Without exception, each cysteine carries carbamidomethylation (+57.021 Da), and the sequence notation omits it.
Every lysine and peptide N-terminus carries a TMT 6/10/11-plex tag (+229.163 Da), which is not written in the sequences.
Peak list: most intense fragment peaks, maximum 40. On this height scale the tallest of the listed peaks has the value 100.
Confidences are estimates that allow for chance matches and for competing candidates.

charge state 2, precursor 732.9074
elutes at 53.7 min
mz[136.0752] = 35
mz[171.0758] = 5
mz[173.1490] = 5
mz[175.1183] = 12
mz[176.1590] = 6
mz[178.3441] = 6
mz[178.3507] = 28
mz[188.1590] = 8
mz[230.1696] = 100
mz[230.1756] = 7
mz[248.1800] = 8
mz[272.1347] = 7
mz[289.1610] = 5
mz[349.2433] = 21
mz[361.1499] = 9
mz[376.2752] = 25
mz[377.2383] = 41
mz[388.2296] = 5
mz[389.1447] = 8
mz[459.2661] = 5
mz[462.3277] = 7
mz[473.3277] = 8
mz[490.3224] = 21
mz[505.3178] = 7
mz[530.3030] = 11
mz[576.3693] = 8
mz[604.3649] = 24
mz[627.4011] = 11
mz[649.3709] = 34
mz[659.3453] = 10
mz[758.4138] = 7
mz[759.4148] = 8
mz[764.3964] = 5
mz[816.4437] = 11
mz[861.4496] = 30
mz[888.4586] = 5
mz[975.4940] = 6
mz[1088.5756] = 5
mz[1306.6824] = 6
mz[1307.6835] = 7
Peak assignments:
ion	m/z
cleaved tag	230.1696
a1	349.2433
y1	376.2752
b1	377.2383
a2	462.3277
b2	490.3224
y2	505.3178
a3	576.3693
b3	604.3649
y4	649.3709
y5	764.3964
b5	816.4437
y6	861.4496
y7	975.4940
y8	1088.5756
Proposed peptide: FLNPDGSEK [very high, 99%]
PTMs: only the fixed ones
Molecular formula: C60[13C]8H107N13[15N]2O20
Precursor error: -1.6 ppm
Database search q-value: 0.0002
Precursor neutral mass: 1463.800 Da

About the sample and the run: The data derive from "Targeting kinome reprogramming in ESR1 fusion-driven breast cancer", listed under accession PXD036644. The study's record names Homo sapiens and Mus musculus. enzyme=trypsin. These are HCD spectra acquired on LTQ Orbitrap.